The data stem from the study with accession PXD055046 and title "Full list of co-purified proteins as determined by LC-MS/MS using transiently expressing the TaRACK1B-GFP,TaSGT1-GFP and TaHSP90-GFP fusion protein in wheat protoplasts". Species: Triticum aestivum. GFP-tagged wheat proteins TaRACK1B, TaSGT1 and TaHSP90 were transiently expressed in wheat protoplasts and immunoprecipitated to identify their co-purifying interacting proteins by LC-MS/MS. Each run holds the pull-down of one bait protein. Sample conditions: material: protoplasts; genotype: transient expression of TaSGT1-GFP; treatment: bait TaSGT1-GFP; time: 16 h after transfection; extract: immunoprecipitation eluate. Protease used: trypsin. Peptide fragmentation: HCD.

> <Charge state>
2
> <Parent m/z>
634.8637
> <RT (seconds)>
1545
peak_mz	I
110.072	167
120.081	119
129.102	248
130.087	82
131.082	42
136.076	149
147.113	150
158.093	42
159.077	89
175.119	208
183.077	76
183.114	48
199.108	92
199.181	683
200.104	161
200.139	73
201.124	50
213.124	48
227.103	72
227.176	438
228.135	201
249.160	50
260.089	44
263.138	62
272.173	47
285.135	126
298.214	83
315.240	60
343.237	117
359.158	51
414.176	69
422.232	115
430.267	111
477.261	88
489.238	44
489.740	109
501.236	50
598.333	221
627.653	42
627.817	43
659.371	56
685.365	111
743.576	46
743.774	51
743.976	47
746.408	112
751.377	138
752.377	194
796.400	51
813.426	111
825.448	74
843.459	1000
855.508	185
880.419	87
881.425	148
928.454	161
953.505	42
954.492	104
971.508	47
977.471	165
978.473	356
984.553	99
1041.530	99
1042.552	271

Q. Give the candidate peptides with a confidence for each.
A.
1) LIAQPSTQSPVK [confident, 99%]

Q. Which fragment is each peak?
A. 129.10: y1-H2O | 130.09: y1-NH3 | 147.11: y1 | 199.18: a2 | 200.10: internal-AQ | 227.18: b2 | 298.21: b3 | 343.24: y3 | 422.23: y8++ | 430.27: y4 | 477.26: y9-H2O++ | 501.24: internal-PSTQS | 659.37: y6 | 746.41: y7 | 825.45: y8-H2O | 843.46: y8 | 953.51: y9-H2O | 954.49: y9-NH3 | 971.51: y9 | 1042.55: y10

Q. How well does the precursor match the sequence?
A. The computed m/z is 634.8641; the error is therefore -0.6 ppm.

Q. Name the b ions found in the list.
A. b2 and b3.

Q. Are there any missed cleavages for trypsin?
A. Missed sites: 0.

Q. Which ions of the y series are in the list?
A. y1, y3, y4, y6, y7, y8, y9 and y10.